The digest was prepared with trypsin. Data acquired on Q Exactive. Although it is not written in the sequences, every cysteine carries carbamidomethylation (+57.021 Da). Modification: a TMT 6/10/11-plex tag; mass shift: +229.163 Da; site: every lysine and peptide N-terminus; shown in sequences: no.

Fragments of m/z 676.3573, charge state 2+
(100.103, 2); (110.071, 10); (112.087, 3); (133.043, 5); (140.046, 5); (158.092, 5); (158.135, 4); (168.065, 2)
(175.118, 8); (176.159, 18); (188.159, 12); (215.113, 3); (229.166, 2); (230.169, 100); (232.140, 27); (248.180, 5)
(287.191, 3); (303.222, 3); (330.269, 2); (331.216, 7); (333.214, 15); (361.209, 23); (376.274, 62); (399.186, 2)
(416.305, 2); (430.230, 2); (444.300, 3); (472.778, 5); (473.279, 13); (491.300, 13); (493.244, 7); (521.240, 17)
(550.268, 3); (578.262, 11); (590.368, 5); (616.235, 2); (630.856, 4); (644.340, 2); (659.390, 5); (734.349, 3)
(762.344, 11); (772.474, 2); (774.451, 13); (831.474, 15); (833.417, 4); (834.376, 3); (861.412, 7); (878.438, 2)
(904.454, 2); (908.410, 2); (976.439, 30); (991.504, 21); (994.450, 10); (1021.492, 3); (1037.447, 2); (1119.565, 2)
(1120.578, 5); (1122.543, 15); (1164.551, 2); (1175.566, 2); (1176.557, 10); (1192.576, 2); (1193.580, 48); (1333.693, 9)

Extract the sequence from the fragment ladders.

The uncharged mass of the precursor at m/z 676.3573 (2+) is 1350.700 Da.

y ladder, starting at 19.018 for water plus a proton, read from the C-terminus:
y1 376.274: +357.256 = K(+229.16)
y2 491.300: +115.026 = D
y3 590.368: +99.068 = V
y5 774.451: +184.083 = a gap that could be P + S
y6 831.474: +57.023 = G
y7 991.504: +160.030 = C(+57.02)
Last y -> MH+ (whole peptide): 360.20 = M with the terminal +229.16

Starting from a proton (1.007), the b series reads from the N-terminus:
b1 361.209: +360.202 = M with the terminal +229.16
b2 521.240: +160.031 = C(+57.02)
b3 578.262: +57.022 = G
b5 762.344: +184.082 = a gap that could be P + S
b6 861.412: +99.068 = V
b7 976.439: +115.027 = D
Last b ion to whole peptide (MH+, less water): 357.26 = K(+229.16)

Sequence with mass gaps: MCG(184.082 Da)VDK.

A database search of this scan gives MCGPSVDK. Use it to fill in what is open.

PS accounts for the 184.082 gap (calc. 184.085).
Total: 1350.704 Da calculated, 1350.700 Da from the precursor.

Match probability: 99%
Interpreted peaks: 376.27 (y1); 491.30 (y2); 590.37 (y3); 774.45 (y5); 831.47 (y6); 991.50 (y7); 361.21 (b1); 521.24 (b2); 578.26 (b3); 762.34 (b5); 861.41 (b6); 976.44 (b7); 659.39 (y4-H2O); 333.21 (a1); 493.24 (a2); 550.27 (a3); 734.35 (a5); 833.42 (a6); 399.19 (internal PSVD); 133.04 (immonium C(cam)); 230.17 (intact tag)